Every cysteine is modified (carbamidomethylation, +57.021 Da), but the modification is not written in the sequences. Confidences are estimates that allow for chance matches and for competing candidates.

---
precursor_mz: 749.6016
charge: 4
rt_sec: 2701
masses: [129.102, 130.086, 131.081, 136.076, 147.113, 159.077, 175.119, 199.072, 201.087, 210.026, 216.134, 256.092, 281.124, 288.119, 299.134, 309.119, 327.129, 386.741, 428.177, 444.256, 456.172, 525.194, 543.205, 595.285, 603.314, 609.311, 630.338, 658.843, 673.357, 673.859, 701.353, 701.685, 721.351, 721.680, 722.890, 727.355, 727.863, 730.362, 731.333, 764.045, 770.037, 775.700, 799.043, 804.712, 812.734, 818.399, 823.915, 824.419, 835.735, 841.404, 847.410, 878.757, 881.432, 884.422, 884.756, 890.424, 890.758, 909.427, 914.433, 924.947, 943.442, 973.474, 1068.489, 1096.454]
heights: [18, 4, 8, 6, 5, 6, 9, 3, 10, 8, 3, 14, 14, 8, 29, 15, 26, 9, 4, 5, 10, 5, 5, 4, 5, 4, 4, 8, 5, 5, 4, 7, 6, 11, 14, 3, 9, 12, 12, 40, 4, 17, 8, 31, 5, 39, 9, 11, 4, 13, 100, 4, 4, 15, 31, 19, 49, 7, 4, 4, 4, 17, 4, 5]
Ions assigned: 147.113 y1; 386.741 y6^2; 444.256 y7^2; 673.357 y11^2; 722.890 y12^2; 823.915 y14^2; 881.432 y15^2; 924.947 y16^2; 973.474 y17^2; 701.353 y18^3; 730.362 y19^3; 764.045 y20^3; 818.399 y21^3; 847.410 y22^3; 890.424 y23^3; 256.092 b3; 327.129 b4; 456.172 b5; 543.205 b6; 129.102 y1-18; 130.086 y1-17; 309.119 b4-18; 525.194 b6-18; 299.134 a4; 428.177 a5; 131.081 internal SA-28; 159.077 internal SA; 201.087 internal AE; 288.119 internal SAE; 136.076 Y immonium; 673.859 y11^2+i; 701.685 y18^3+i; 824.419 y14^2+i; 890.758 y23^3+i
Best match: [Gln->pyro-Glu]-QGSAESYTSRPSDSDVSLEEDREALRK
Conf.: high
Modified residues: cyclisation to pyroglutamate on the N-terminus | Monoisotopic mass: 2994.3803 Da | Explained intensity: 67% | Protein: Voltage-dependent L-type calcium channel subunit beta-1 (CACNB1, Q02641) | Residues: 57-83 | Organism: Homo sapiens | Observed mass: 2994.377 Da | Order not fixed by the main ion series: Q1-S3, S14-D15, S17-E20, R22-R26

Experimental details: Sample: Homo sapiens. Sample conditions: clinical group: histologically normal; time: adult; material: frontal cortex; extract: basic reversed-phase peptide fractionation; method: basic reversed-phase fractionation, LTQ Orbitrap Elite; fraction: 05. Proteolytic enzyme: trypsin. Fragmentation technique: HCD.